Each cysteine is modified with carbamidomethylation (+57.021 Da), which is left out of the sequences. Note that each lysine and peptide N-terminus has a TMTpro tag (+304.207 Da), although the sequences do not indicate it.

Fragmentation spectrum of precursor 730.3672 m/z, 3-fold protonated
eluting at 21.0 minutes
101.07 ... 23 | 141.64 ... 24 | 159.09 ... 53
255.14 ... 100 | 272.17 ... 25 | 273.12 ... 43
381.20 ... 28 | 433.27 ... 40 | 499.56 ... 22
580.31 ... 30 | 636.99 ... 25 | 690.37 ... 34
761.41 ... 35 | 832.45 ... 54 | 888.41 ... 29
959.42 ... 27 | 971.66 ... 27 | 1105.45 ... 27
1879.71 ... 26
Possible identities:
- QQEAAQQAAATTASEHSR [probable, 90%]
Mods: only the fixed ones | Chemical formula: C82[13C]7H146N28[15N]2O34 | Theoretical neutral mass: 2188.0793 Da | Error: +0.2 ppm | Backbone bonds with an ion: 5 of 17 | Protein's organism: Mus musculus | Neutral mass: 2188.080 Da
Fragment annotation: 832.45 (b5) | 433.27 (b1) | 761.41 (b4) | 690.37 (b3) | 888.41 (y8) | 381.20 (y3-H2O) | 101.07 (imm Q)

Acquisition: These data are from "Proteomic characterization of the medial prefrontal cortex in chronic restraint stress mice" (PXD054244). The sample derives from Mus musculus. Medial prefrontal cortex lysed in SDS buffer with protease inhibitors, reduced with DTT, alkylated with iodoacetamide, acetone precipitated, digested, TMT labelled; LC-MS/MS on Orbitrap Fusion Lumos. Conditions of this sample: material: medial prefrontal cortex. The proteins had been digested by trypsin. The mass spectrometer was Orbitrap Fusion Lumos.